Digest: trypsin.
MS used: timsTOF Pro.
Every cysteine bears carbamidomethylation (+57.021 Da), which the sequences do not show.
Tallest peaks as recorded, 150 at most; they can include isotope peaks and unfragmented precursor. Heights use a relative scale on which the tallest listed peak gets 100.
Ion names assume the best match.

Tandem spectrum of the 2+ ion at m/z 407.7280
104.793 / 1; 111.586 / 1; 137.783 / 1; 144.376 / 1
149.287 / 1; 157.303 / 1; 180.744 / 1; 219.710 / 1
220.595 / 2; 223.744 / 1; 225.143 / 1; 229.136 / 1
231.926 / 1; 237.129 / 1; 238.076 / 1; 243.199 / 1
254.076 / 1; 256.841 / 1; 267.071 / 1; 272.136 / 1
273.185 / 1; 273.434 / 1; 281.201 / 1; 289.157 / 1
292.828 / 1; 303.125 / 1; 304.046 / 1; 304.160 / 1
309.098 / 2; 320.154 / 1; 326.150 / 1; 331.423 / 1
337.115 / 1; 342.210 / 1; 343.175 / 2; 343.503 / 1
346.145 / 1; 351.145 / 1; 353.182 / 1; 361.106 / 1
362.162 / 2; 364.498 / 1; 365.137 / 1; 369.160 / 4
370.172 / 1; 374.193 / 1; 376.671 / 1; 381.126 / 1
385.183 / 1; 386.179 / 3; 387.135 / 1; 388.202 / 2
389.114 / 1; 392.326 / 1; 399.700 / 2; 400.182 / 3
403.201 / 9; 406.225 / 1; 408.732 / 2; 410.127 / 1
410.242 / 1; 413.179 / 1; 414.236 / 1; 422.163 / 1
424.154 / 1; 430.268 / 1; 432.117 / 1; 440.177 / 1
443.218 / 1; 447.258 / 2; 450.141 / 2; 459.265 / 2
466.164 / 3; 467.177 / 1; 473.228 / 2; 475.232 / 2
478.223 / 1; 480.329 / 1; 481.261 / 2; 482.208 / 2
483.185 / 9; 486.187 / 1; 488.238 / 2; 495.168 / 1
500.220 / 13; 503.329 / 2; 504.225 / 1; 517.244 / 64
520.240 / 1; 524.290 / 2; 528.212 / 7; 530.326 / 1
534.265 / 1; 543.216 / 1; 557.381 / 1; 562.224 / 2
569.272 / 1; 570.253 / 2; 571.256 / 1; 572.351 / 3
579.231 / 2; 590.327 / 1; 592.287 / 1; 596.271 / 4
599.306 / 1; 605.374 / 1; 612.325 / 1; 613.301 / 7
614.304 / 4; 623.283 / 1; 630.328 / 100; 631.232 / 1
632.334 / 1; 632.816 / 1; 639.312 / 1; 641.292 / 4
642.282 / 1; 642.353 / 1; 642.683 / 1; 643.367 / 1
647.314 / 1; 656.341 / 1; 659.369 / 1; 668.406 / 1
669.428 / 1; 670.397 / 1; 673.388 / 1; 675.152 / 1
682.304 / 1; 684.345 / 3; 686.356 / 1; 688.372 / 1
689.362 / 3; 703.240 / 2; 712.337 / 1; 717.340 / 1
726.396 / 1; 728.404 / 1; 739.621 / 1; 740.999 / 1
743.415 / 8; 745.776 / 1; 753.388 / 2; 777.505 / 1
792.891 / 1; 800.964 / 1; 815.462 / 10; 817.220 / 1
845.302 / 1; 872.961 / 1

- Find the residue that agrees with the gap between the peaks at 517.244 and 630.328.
  The gap comes to 113.084. The residue that fits is leucine or isoleucine (L/I), residue mass 113.084.

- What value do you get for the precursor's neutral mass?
  Taking the proton mass 1.00728 off the m/z and then multiplying by 2 gives 813.441 Da.

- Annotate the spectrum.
  289.157 y2 +NR, 403.201 y3 +N, 517.244 y4 +N, 630.328 y5 +I, 743.415 y6 +L, 272.136 y2-17, 386.179 y3-17, 500.220 y4-17, 613.301 y5-17, 614.304 y5-17 13C

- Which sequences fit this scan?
  ALINNNR (99%)